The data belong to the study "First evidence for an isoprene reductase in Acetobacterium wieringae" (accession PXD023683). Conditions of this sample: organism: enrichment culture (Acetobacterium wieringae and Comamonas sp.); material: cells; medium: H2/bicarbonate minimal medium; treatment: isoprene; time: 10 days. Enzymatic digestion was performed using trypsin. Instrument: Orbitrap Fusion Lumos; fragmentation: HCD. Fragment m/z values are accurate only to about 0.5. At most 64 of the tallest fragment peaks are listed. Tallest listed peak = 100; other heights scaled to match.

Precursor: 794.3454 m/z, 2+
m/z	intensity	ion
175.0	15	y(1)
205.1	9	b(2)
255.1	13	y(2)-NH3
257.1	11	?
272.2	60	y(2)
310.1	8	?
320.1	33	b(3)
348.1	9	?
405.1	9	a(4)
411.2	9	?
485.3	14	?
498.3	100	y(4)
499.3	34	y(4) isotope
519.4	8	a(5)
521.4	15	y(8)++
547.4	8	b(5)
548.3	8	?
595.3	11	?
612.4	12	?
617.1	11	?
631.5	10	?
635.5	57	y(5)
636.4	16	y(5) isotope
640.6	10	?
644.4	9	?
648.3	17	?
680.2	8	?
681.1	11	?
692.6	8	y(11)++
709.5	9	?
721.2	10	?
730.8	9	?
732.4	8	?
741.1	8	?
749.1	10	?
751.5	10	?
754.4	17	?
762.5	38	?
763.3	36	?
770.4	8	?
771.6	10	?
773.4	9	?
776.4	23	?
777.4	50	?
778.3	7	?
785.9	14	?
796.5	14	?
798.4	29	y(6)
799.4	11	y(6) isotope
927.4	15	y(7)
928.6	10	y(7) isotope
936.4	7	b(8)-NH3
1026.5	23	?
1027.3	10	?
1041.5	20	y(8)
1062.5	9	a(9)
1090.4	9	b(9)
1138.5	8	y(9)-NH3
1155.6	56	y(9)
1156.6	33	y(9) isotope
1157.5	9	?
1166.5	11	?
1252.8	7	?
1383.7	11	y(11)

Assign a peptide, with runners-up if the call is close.
GM(+15.99)DINNEYHPEPR (prob. 99%)

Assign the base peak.
That's y(4) at m/z 498.3, in other words the last 4 residues (PEPR), charge 1+.

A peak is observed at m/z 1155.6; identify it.
The signal at m/z 1155.6 is annotated y(9): the last 9 residues (NNEYHPEPR), charge 1+.